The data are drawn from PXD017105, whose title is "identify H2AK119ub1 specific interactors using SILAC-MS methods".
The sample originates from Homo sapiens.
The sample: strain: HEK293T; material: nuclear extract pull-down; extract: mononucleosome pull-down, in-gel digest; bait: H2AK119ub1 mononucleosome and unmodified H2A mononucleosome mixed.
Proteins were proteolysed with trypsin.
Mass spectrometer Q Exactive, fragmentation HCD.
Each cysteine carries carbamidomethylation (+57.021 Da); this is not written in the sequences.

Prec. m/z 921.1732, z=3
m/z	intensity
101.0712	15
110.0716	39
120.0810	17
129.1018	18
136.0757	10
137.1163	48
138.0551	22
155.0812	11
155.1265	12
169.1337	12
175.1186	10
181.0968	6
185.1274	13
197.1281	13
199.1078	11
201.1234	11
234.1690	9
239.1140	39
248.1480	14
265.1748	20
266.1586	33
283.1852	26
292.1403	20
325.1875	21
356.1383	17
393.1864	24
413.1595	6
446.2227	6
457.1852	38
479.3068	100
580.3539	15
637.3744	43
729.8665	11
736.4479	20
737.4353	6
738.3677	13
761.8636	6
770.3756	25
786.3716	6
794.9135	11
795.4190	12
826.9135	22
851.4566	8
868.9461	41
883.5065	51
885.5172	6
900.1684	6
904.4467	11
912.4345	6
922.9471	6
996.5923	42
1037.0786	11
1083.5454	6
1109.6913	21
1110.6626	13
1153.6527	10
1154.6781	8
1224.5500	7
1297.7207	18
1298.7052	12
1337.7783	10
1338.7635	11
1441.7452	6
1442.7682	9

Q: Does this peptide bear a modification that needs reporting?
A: Yes; oxidation on M2, a heavy SILAC label on K6, a heavy SILAC label on K13 and a heavy SILAC label on K25.

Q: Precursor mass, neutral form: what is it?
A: The neutral mass is 2760.498 Da, from (m/z − 1.00728) × 3.

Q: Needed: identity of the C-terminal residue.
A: K, lysine.

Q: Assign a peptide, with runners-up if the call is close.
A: AM(+15.99)HTPK(+8.01)PSVGEEK(+8.01)DIIIFVGTPVQK(+8.01) 95%

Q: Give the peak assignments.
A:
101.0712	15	immonium Q
110.0716	39	immonium H
120.0810	17	immonium F
129.1018	18	?
136.0757	10	?
137.1163	48	y1-H2O
138.0551	22	?
155.0812	11	b2-CH4SO
155.1265	12	y1
169.1337	12	int PV-CO
175.1186	10	?
181.0968	6	int TP-H2O
185.1274	13	?
197.1281	13	int PV
199.1078	11	int TP
201.1234	11	?
234.1690	9	int PK(+8.01)
239.1140	39	int HT
248.1480	14	?
265.1748	20	y2-H2O
266.1586	33	y2-NH3
283.1852	26	y2
292.1403	20	b3-CH4SO
325.1875	21	int PVQ
356.1383	17	b3
393.1864	24	b4-CH4SO
413.1595	6	?
446.2227	6	?
457.1852	38	b4
479.3068	100	y4
580.3539	15	y5
637.3744	43	y6
729.8665	11	?
736.4479	20	y7
737.4353	6	?
738.3677	13	?
761.8636	6	b14-NH3++
770.3756	25	b14++
786.3716	6	?
794.9135	11	?
795.4190	12	?
826.9135	22	b15++
851.4566	8	?
868.9461	41	?
883.5065	51	y8
885.5172	6	?
900.1684	6	?
904.4467	11	?
912.4345	6	?
922.9471	6	?
996.5923	42	y9
1037.0786	11	?
1083.5454	6	?
1109.6913	21	y10
1110.6626	13	?
1153.6527	10	?
1154.6781	8	?
1224.5500	7	?
1297.7207	18	?
1298.7052	12	?
1337.7783	10	y12
1338.7635	11	?
1441.7452	6	?
1442.7682	9	?

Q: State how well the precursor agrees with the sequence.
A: Computed m/z 921.1722, giving +1.1 ppm error.

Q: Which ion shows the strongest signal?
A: The m/z 479.3068 peak is y4, meaning the last 4 residues (PVQK), charge 1+.